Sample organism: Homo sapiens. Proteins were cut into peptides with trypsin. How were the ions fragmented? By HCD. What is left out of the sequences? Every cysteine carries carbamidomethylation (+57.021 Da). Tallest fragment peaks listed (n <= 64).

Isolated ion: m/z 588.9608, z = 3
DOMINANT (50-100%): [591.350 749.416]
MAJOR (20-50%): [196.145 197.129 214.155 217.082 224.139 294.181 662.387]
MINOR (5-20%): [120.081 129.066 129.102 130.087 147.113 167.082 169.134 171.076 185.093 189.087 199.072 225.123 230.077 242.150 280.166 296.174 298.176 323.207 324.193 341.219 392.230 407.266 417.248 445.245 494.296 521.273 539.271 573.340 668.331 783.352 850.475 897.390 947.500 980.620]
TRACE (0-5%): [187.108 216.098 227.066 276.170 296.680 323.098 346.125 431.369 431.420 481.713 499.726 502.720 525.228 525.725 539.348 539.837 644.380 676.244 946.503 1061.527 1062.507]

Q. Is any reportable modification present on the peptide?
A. No modifications to list.

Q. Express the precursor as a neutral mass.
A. Evaluating 3 × (m/z − 1.00728) gives 1763.861 Da.

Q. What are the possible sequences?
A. QLVSEEDNTSAPSLFK
Match confidence: confident
Competing matches: none close

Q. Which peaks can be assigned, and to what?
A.
591.35 → y5
749.42 → y7
662.39 → y6
294.18 → y2
224.14 → b2-H2O
214.16 → a2
217.08 → internal SE
323.21 → b3-H2O
296.17 → y5^2+
341.22 → b3
242.15 → b2
668.33 → b6-H2O
494.30 → y4
280.17 → internal PSL-H2O
129.10 → y1-H2O
783.35 → b7-H2O
407.27 → y3
189.09 → internal TS
167.08 → internal PS-H2O
147.11 → y1
120.08 → imm F
324.19 → b3-NH3
171.08 → internal TS-H2O
298.18 → internal PSL
445.25 → internal PSLF
130.09 → y1-NH3
199.07 → internal SE-H2O
850.48 → y8
897.39 → b8-H2O
185.09 → internal PS
230.08 → internal DN
573.34 → y5-H2O
225.12 → b2-NH3
1061.53 → y10-H2O
346.13 → internal SEE
276.17 → y2-H2O
216.10 → internal NT
187.11 → internal VS
946.50 → y9-H2O
1062.51 → y10-NH3
644.38 → y6-H2O

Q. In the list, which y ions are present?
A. y1, y2, y3, y4, y5, y6, y7 and y8.

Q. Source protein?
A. Conserved oligomeric Golgi complex subunit 1 (COG1, Q8WTW3), residues 956 to 971.

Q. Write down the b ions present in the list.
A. b2 and b3.

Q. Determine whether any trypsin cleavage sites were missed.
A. Missed cleavages: none.